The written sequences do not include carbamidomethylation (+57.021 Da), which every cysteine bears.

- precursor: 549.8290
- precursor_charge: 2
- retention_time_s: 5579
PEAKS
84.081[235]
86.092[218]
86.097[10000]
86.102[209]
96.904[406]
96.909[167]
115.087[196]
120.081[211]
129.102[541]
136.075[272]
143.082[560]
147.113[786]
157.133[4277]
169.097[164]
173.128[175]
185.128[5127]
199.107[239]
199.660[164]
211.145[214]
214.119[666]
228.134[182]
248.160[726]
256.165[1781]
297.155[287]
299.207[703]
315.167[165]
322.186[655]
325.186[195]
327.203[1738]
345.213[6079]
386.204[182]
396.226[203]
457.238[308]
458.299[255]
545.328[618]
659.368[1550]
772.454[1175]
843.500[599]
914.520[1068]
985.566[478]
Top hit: IAAAINSIPTK 0.99
Formula: C49H87N13O15 | Precursor error: -0.9 ppm | Share of listed intensity explained: 90% | Bonds covered: 10 of 10 | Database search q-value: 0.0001 | Measured neutral mass: 1097.643 Da
Labelled peaks:
y1 +K: 147.113
y2 +T: 248.160
y3 +P: 345.213
y4 +I: 458.299
y5 +S: 545.328
y6 +N: 659.368
y7 +I: 772.454
y8 +A: 843.500
y10 +AA: 985.566
b2 +IA: 185.128
b3 +A: 256.165
b4 +A: 327.203
y1-H2O: 129.102
a2: 157.133
a4: 299.207
int. AA-CO: 115.087
int. AA: 143.082
int. PT: 199.107
int. IP: 211.145
int. AAA: 214.119
int. IN: 228.134
int. INS-H2O: 297.155
int. INS: 315.167
int. AINS: 386.204
Imm-K-NH3: 84.081
Imm-L/I: 86.097

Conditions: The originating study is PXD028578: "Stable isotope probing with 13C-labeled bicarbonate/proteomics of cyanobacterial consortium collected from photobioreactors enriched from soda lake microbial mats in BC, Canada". The proteins had been digested by trypsin. Instrument: Q Exactive (fragmentation by HCD).